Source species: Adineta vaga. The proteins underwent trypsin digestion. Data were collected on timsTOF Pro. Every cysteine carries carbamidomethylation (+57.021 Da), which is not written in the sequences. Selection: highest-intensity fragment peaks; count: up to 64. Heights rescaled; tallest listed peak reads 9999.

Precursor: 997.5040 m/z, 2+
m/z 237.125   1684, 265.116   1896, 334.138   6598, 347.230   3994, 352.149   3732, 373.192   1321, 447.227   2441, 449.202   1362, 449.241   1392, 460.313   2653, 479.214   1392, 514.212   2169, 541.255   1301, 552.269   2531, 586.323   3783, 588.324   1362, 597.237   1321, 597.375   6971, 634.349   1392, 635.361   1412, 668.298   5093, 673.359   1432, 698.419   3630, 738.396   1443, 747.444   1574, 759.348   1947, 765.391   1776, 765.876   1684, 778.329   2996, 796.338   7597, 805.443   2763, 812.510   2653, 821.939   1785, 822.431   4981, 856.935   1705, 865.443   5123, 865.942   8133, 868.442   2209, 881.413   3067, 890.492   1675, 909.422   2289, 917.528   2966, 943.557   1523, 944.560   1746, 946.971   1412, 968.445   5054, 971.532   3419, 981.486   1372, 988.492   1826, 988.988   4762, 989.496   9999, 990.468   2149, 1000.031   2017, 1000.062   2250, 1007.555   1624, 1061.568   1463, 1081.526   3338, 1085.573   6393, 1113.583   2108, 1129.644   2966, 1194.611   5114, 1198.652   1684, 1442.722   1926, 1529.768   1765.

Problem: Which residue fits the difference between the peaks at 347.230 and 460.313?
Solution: Measured gap 113.083 versus residue mass 113.084: a match to leucine or isoleucine (L/I).

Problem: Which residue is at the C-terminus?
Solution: Lysine (K).

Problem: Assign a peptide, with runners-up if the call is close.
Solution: TYSLSDEINCLTHLLSK
Posterior probability: 0.99

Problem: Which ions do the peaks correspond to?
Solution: 237.13 [a(2)], 265.12 [b(2)], 334.14 [b(3)-H2O], 347.23 [y(3)], 352.15 [b(3)], 447.23 [b(4)-H2O], 460.31 [y(4)], 552.27 [b(5)], 597.38 [y(5)], 698.42 [y(6)], 765.39 [y(13) 2+], 778.33 [b(7)-H2O], 796.34 [b(7)], 821.94 [y(14) 2+], 856.94 [y(15)-NH3 2+], 865.44 [y(15) 2+], 865.94 [y(15) 2+ isotope], 909.42 [b(8)], 946.97 [y(16) 2+], 971.53 [y(8)], 988.49 [precursor-H2O 2+], 988.99 [precursor-NH3 2+], 989.50 [precursor-NH3 2+ isotope], 1085.57 [y(9)], 1198.65 [y(10)], 1442.72 [y(12)], 1529.77 [y(13)]

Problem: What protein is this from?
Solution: Uncharacterized protein (XAT740_LOCUS62757, A0A816HH49, Adineta ricciae), residues 60 to 76; the same sequence is also encoded elsewhere (other genes: 3).

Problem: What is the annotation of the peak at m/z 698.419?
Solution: The ion at m/z 698.419 is y(6), corresponding to the last 6 residues (THLLSK), charge 1+.

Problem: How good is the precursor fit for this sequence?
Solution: Expected m/z 997.4986; deviation +5.4 ppm.